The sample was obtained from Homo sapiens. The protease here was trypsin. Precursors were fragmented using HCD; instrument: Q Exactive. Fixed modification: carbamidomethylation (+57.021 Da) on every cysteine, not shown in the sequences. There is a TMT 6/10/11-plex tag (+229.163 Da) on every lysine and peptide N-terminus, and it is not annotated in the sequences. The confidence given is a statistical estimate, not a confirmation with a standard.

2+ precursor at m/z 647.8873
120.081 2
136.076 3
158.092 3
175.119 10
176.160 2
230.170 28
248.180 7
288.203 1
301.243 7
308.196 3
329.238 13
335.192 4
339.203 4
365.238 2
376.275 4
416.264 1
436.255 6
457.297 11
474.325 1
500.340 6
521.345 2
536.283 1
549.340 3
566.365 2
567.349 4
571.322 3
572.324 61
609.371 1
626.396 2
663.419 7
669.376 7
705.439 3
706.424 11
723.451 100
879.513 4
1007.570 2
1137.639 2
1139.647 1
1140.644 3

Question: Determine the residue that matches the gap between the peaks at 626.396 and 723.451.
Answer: Subtraction gives 97.055, which matches the residue mass of proline (P) (97.053).

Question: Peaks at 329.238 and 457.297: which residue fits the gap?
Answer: That is a gap of 128.059, so it matches glutamine (Q) (residue mass 128.059).

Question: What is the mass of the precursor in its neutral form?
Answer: Using (m/z − 1.00728) × 2, the mass is 1293.760 Da.

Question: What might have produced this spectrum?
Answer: VQDPPLQLR [0.99]

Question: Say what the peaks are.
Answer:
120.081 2 unknown
136.076 3 unknown
158.092 3 y1-NH3
175.119 10 y1
176.160 2 unknown
230.170 28 tag ion
248.180 7 unknown
288.203 1 y2
301.243 7 a1
308.196 3 internal PPL
329.238 13 b1
335.192 4 unknown
339.203 4 internal PLQ
365.238 2 unknown
376.275 4 unknown
416.264 1 y3
436.255 6 internal PPLQ
457.297 11 b2
474.325 1 unknown
500.340 6 unknown
521.345 2 unknown
536.283 1 unknown
549.340 3 internal PPLQL
566.365 2 unknown
567.349 4 unknown
571.322 3 unknown
572.324 61 b3
609.371 1 y5-NH3
626.396 2 y5
663.419 7 unknown
669.376 7 b4
705.439 3 unknown
706.424 11 y6-NH3
723.451 100 y6
879.513 4 b6
1007.570 2 b7
1137.639 2 unknown
1139.647 1 unknown
1140.644 3 unknown

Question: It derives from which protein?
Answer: Glucocorticoid modulatory element-binding protein 2 (GMEB2, Q9UKD1), residues 268 to 276.

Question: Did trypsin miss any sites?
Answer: It has none.